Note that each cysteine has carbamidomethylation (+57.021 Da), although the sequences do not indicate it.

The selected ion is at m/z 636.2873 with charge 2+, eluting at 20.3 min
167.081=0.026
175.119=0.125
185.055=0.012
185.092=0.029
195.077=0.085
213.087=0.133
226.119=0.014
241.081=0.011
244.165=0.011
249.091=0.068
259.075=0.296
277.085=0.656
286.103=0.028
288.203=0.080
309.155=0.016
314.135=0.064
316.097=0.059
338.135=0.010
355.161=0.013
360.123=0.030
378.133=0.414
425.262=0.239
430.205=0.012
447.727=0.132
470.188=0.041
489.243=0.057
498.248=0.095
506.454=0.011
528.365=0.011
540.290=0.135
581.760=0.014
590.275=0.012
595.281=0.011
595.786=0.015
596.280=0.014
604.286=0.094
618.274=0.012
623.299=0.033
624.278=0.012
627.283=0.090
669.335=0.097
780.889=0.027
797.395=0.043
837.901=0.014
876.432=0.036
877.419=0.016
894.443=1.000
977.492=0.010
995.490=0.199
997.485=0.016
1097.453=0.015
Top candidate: M(ox)ETPQEDHLR (prob. 99%)
Theoretical neutral mass: 1270.5612 Da | Error: -0.9 ppm | Bond coverage: 8 of 9 | From protein: CD83 antigen (CD83, Q01151) | Measured neutral mass: 1270.560 Da
Labelled peaks: 175.119 y1, 213.087 b2-CH4SO, 226.119 internal PQ, 249.091 a2, 259.075 b2-H2O, 277.085 b2, 288.203 y2, 314.135 b3-CH4SO, 355.161 internal PQE, 360.123 b3-H2O, 378.133 b3, 425.262 y3, 447.727 y7^2, 470.188 internal PQED, 489.243 y8-H2O^2, 498.248 y8^2, 540.290 y4, 604.286 parent-CH4SO^2, 627.283 parent-H2O^2, 669.335 y5, 797.395 y6, 876.432 y7-H2O, 877.419 y7-NH3, 894.443 y7, 995.490 y8, 1097.453 b9

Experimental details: The sample comes from Homo sapiens. The digestion used trypsin. MS/MS fragmentation: HCD.